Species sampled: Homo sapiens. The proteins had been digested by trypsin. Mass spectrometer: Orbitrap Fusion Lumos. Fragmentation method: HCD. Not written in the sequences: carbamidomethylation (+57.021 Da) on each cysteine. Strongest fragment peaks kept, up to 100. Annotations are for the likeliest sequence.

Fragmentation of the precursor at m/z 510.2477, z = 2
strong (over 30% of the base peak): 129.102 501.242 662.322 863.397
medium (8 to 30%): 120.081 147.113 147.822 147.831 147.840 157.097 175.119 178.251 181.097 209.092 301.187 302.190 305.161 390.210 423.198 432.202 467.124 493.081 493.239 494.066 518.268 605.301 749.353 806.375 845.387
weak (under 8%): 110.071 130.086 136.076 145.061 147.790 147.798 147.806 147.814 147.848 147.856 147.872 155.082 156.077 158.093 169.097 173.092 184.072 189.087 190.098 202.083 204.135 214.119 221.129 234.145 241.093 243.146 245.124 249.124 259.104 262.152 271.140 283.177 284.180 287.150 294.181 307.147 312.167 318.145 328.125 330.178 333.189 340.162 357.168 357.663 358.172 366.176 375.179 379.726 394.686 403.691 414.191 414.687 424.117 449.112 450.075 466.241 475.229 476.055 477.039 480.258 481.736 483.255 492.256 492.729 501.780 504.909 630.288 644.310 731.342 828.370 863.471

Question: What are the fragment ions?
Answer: a2 129.10, y1-NH3 130.09, int(GS) 145.06, y1 147.11, b2 157.10, int(SN-H2O) 184.07, int(SN) 202.08, b3 214.12, int(GSN-H2O) 241.09, a4 243.15, int(GSN) 259.10, b4 271.14, a5 330.18, y2 333.19, b5-H2O 340.16, b5 358.17, y6-H2O++ 366.18, y6++ 375.18, y7-H2O++ 394.69, y7++ 403.69, y8-H2O++ 423.20, y8++ 432.20, y9++ 481.74, precursor-H2O++ 501.24, y5-H2O 644.31, y5 662.32, y6-H2O 731.34, y6 749.35, y7 806.38, y8-H2O 845.39, y8 863.40

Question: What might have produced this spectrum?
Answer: GVGGSNTNWK, probability 0.99

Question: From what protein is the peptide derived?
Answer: Replication protein A 70 kDa DNA-binding subunit (RPA1, P27694), residues 434 to 443.

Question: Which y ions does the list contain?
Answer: y1, y2, y5, y6, y7, y8 and y9.

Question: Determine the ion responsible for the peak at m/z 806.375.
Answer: The annotation at m/z 806.375 is y7, which stands for the last 7 residues (GSNTNWK), charge 1+.

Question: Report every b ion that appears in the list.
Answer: b2, b3, b4 and b5.